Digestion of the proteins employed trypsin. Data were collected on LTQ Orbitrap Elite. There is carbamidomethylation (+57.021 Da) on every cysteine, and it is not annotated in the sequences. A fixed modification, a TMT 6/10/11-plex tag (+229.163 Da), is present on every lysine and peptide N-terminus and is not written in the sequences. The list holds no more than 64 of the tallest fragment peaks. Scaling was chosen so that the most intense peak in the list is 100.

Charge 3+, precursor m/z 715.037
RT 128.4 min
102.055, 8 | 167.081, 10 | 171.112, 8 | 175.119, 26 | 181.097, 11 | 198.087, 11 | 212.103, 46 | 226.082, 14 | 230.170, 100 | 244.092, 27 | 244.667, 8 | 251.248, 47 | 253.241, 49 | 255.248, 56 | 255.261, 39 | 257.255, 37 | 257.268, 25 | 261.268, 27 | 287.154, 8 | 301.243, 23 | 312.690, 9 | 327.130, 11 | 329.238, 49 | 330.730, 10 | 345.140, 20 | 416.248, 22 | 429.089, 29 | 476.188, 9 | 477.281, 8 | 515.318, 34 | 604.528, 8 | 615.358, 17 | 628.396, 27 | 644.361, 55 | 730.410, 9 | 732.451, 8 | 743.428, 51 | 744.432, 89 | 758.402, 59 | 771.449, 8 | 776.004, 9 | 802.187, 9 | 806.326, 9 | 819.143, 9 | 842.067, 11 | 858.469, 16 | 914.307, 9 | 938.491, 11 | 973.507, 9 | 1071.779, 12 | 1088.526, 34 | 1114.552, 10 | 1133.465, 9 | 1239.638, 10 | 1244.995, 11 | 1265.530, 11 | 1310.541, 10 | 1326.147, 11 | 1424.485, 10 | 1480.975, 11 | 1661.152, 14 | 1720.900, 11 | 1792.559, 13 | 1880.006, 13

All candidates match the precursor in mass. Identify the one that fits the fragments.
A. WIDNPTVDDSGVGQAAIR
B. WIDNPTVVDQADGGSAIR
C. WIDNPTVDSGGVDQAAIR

Candidate A, WIDNPTVDDSGVGQAAIR.

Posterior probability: 99%
Peak assignments:
175.119	y1+
230.170	cleaved tag
416.248	b1+
615.358	y6+
644.361	b3+
730.410	a4+
758.402	b4+
771.449	y8+
858.469	y9+
938.491	b6-H2O+
973.507	y10+
1088.526	y11+